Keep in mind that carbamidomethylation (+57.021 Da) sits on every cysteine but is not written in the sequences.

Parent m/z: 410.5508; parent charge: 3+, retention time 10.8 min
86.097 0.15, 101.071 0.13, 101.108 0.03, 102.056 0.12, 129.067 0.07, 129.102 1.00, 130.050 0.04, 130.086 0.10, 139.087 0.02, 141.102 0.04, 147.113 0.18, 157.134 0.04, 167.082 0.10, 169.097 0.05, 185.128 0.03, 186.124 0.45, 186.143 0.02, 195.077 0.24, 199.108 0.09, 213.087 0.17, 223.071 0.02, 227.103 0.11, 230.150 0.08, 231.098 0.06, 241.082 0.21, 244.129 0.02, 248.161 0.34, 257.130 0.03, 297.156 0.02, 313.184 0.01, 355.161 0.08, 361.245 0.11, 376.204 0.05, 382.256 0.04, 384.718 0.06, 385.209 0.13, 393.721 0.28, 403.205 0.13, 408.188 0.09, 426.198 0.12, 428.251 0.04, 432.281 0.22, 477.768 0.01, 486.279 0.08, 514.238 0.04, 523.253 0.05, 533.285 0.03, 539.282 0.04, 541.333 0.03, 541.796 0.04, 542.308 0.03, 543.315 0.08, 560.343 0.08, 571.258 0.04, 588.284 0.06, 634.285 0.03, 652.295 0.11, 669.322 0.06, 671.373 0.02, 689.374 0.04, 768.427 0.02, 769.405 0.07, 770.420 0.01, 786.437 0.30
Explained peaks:
147.113  y1 +K
248.161  y2 +T
361.245  y3 +I
432.281  y4 +A
560.343  y5 +Q
786.437  y7 +PE
393.721  y7 2+
486.279  y9 2+ +GK
129.102  y1-H2O
130.086  y1-NH3
230.150  y2-H2O
543.315  y5-NH3
671.373  y6-H2O
768.427  y7-H2O
769.405  y7-NH3
384.718  y7-H2O 2+
385.209  y7-NH3 2+
477.768  y9-NH3 2+
541.796  y10-H2O 2+
241.082  b2-H2O
426.198  b4-H2O
523.253  b5-H2O
652.295  b6-H2O
102.056  a1
231.098  a2
157.134  internal AI-CO
185.128  internal AI
186.124  internal GK
199.108  internal PE-CO
227.103  internal PE
313.184  internal QAI
355.161  internal PEQ
539.282  internal PEQAI
86.097  immonium L/I
101.071  immonium Q
101.108  immonium K
First choice: EEGKPEQAITK
Confidence: 0.99
Monoisotopic mass: 1228.6299 Da; Bonds covered: 7 of 10; Taxon: Frankia alni; Residues whose order the peaks leave open: G3-K4, P5-E6

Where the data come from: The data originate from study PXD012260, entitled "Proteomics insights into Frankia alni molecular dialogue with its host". Sample organism: Frankia alni ACN14a. Recorded for this sample: strain: ACN14a. Proteins were proteolysed with trypsin. Tandem mass spectra were obtained on Q Exactive.